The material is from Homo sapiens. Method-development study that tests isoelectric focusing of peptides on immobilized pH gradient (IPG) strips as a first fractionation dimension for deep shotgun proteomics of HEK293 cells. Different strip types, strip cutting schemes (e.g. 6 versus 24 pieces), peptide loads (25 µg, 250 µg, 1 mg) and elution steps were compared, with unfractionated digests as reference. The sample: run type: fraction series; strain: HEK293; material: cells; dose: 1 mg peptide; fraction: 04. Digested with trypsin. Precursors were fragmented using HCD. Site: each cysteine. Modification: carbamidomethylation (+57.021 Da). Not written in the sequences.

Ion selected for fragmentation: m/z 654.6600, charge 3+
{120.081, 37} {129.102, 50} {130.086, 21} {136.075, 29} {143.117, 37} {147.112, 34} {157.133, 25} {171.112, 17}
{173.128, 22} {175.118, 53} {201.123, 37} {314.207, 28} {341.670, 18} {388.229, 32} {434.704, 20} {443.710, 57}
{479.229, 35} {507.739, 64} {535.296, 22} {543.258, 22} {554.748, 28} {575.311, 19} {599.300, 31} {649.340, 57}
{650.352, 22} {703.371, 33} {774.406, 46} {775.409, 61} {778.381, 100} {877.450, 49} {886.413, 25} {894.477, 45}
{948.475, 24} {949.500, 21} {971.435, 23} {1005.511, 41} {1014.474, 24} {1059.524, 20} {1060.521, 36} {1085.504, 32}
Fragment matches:
- y7, 778.381
- b10 2+, 507.739
- b8 2+, 443.710
- y6, 649.340
- y1, 175.118
- y8, 877.450
- y10, 1005.511
- imm(F), 120.081
- AV-CO internal, 143.117
- b9 2+, 479.229
- b11, 1085.504
- y4, 388.229
- b5, 599.300
- b8, 886.413
- b10, 1014.474
- y5, 535.296
- b11 2+, 543.258
- b8-H2O 2+, 434.704
- y11-NH3, 1059.524
- b6-H2O 2+, 341.670
- AV internal, 171.112
Peptide candidates:
1. RHSFATEGAGAVENFAAAR (90%)
Error: +4.0 ppm
Explained intensity: 57%
Backbone bonds with an ion: 10 of 18
Source protein: Protein FAM83H (FAM83H, Q6ZRV2)
Organism: Homo sapiens
Observed mass: 1960.958 Da